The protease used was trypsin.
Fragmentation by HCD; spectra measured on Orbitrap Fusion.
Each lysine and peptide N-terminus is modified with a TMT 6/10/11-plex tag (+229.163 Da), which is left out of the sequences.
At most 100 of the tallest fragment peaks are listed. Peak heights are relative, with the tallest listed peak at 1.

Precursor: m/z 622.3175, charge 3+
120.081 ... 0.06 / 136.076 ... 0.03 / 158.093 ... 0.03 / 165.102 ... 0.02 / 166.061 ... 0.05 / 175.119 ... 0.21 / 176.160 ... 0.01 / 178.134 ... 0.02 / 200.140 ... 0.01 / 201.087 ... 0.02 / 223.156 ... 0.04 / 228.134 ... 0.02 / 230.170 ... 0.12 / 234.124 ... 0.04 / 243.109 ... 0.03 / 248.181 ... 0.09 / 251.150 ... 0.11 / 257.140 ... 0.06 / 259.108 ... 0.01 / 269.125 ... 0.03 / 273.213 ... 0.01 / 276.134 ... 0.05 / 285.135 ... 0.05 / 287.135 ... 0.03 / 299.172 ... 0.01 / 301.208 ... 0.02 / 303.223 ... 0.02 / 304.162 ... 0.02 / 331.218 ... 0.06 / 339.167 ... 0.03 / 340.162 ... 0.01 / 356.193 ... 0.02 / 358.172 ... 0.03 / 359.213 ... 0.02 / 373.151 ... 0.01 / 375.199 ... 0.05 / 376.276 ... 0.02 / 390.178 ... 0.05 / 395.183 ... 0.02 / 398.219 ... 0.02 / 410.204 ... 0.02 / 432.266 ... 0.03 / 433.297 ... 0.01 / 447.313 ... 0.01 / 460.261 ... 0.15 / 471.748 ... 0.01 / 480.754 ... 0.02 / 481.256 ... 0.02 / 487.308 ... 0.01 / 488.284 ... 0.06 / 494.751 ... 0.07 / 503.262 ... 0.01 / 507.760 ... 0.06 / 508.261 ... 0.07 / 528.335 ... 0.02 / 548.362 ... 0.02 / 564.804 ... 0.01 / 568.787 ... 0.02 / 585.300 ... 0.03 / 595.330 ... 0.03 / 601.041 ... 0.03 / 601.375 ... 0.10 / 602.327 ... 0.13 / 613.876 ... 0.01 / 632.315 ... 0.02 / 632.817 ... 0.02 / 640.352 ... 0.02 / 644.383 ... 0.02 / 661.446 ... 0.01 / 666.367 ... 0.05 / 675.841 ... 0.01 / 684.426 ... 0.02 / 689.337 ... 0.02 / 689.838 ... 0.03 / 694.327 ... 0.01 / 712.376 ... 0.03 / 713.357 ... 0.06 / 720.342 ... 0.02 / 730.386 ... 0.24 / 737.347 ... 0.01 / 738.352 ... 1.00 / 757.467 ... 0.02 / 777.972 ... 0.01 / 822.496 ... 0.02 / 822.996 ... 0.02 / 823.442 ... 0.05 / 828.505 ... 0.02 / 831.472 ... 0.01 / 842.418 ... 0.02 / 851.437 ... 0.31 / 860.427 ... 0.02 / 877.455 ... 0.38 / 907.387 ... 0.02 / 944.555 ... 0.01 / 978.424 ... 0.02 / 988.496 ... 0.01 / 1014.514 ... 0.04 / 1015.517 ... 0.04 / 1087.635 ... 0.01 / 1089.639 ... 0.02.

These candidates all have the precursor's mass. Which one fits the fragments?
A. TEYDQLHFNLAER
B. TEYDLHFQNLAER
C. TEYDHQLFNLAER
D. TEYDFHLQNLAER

B. Matched b and y ion counts: 10 for A, 17 for B, 10 for C and 11 for D.

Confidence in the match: 0.99
Ion assignments: 120.081 [immonium F], 136.076 [immonium Y], 158.093 [y1-NH3], 175.119 [y1], 200.140 [NL-CO internal], 201.087 [AE internal], 223.156 [LH-CO internal], 228.134 [NL internal], 230.170 [cleaved tag], 243.109 [QN internal], 251.150 [LH internal], 257.140 [HF-CO internal], 276.134 [FQ internal], 285.135 [HF internal], 287.135 [y2-NH3], 299.172 [NLA internal], 303.223 [a1], 304.162 [y2], 331.218 [b1], 356.193 [QNL internal], 358.172 [y3-NH3], 375.199 [y3], 390.178 [FQN internal], 398.219 [LHF internal], 432.266 [a2], 460.261 [b2], 488.284 [y4], 494.751 [b6^2+], 503.262 [FQNL internal], 507.760 [y8^2+], 508.261 [y8^2+ 13C], 585.300 [y5-NH3], 595.330 [a3], 602.327 [y5], 632.315 [b8^2+], 632.817 [b8^2+ 13C], 689.337 [b9^2+], 712.376 [y6-H2O], 713.357 [y6-NH3], 720.342 [b4-H2O], 730.386 [y6], 738.352 [b4], 823.442 [a5], 851.437 [b5], 860.427 [y7-NH3], 877.455 [y7], 988.496 [b6], 1014.514 [y8], 1015.517 [y8 13C]